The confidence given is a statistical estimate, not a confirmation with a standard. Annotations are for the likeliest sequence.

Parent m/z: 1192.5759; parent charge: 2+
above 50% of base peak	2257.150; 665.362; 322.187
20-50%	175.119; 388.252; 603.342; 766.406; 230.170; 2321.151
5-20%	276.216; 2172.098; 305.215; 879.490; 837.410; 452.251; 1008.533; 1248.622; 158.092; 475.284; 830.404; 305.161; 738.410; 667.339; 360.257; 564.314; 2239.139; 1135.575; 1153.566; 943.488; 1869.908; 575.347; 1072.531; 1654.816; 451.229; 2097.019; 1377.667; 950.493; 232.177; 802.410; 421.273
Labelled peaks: 175.119 y1, 322.187 y2, 451.229 y3, 564.314 y4, 665.362 y5, 837.410 y7, 950.493 y8, 452.251 b1, 667.339 b3, 830.404 b4, 943.488 b5, 1072.531 b6, 158.092 y1-NH3, 305.161 y2-NH3, 1248.622 y11-CH4SO, 1377.667 y12-CH4SO, 475.284 b2-CH4SO, 603.342 b3-CH4SO, 766.406 b4-CH4SO, 879.490 b5-CH4SO, 1008.533 b6-CH4SO, 802.410 a4, 305.215 tag ion
Candidates:
1. [+304.2071]-M[+15.9949]SQYLESM[+15.9949]QIGDTIEFR (confident)
Chemical formula: C96[13C]7H163N23[15N]2O35S2 | Calculated monoisotopic mass: 2383.1360 Da | Protein match: NADH-cytochrome b5 reductase 3 (CYB5R3, P00387) | Location: 127-143 | Protein's organism: Homo sapiens | Precursor neutral mass: 2383.137 Da | Residues whose order the peaks leave open: S2-Q3, S7-Q9, G11-D12

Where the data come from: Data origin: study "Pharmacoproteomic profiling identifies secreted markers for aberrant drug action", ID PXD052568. The sample comes from Homo sapiens. Sample conditions: strain: HepaRG. Digestion protease: trypsin.